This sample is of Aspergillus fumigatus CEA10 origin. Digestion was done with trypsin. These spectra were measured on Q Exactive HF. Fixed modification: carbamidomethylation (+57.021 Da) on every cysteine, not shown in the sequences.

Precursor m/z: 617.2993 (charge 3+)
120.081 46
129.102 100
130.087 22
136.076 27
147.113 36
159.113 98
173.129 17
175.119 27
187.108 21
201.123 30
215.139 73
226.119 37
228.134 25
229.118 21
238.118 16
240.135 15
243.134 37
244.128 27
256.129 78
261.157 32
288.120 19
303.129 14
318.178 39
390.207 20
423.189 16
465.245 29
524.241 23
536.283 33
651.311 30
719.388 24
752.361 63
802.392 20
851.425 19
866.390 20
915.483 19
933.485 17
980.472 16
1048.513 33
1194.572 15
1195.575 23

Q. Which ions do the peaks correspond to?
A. y1 +K 147.113; y2 +N 261.157; y3 +G 318.178; y4 +F 465.245; y5 +A 536.283; y6 +D 651.311; y7 +T 752.361; y8 +V 851.425; y9 +E 980.472; b2 +LE 243.134; y1-H2O 129.102; y1-NH3 130.087; y2-NH3 244.128; a2 215.139; int(GPT-H2O) 238.118; int(GPT) 256.129; int(TDA) 288.120; imm. F 120.081

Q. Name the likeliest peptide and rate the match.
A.
1) LEDKEGPTEVTDAFGNK (confident, 99%)

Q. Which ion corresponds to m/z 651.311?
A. The ion observed at m/z 651.311 is y6. It represents the last 6 residues (DAFGNK), charge 1+.

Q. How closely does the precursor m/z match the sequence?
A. The theoretical m/z is 617.2987, which gives an error of +1.0 ppm.